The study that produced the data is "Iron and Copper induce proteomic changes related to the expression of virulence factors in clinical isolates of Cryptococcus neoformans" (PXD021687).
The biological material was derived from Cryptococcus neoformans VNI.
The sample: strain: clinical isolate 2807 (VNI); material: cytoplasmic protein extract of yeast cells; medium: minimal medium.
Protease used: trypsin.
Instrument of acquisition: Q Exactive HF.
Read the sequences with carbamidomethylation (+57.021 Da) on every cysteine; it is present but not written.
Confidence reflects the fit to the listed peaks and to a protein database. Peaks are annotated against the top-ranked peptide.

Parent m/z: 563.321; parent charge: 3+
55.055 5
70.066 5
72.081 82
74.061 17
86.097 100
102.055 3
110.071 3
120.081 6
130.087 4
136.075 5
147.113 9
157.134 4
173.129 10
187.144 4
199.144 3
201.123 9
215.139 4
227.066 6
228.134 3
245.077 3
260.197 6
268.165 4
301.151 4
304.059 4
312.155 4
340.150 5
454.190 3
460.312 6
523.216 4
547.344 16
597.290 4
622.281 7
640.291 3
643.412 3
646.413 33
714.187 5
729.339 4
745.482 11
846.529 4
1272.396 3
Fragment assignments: V immonium 72.08, y1^2+ 74.06, L/I immonium 86.10, a1 102.06, y1-17 130.09, y1 147.11, internal-TV-28 173.13, y3^2+ 187.14, internal-VV 199.14, internal-TV 201.12, internal-LT 215.14, b2-18 227.07, internal-IN 228.13, b2 245.08, y2 260.20, internal-NSV 301.15, b3-18 340.15, b4-18 454.19, y4 460.31, y5 547.34, b6-18 640.29, y6 646.41, b7 729.34, y7 745.48, y8 846.53
Match: EDINSVALTVVSSLLK (99%)
Chemical formula: C74H130N18O26; Calculated monoisotopic mass: 1686.9404 Da; Share of listed intensity explained: 85%; Bonds covered: 10 of 15; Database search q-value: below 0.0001; Organism: Cryptococcus neoformans; Neutral mass: 1686.941 Da